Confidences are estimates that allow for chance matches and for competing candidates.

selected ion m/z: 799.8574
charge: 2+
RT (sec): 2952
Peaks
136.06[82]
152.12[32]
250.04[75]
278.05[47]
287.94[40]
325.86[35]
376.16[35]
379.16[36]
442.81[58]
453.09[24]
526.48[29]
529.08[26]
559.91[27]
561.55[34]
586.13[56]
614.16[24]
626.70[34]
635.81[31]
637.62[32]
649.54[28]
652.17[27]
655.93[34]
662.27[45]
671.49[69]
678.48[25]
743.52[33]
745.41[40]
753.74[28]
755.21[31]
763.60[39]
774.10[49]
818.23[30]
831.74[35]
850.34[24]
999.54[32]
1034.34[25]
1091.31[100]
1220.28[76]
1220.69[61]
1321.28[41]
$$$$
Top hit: NYTEGGDLYGGSHTK
Posterior probability: 99%
Mods: none
Formula: C68H99N19O26
Monoisotopic mass: 1597.7009 Da
Precursor error: -0.4 ppm
Share of listed intensity explained: 38%
Bond coverage: 7 of 14
Organism: Cupriavidus necator
Observed mass: 1597.700 Da
Marked peaks:
- 136.06: imm Y
- 250.04: a2
- 278.05: b2
- 379.16: b3
- 529.08: y5
- 586.13: y6
- 652.17: y13-H2O^2
- 850.34: b8
- 1034.34: y10
- 1091.31: y11
- 1220.28: y12
- 1321.28: y13

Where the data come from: Organism(s): Cupriavidus necator H16. Conditions of this sample: strain: H16 (ATCC 17699); material: cell pellet; medium: defined minimal medium DSM 55 modified. Enzymatic digestion was performed using trypsin. Instrument for these spectra: Orbitrap Fusion Lumos. Fragment masses are of low resolution, good to about 0.5 m/z.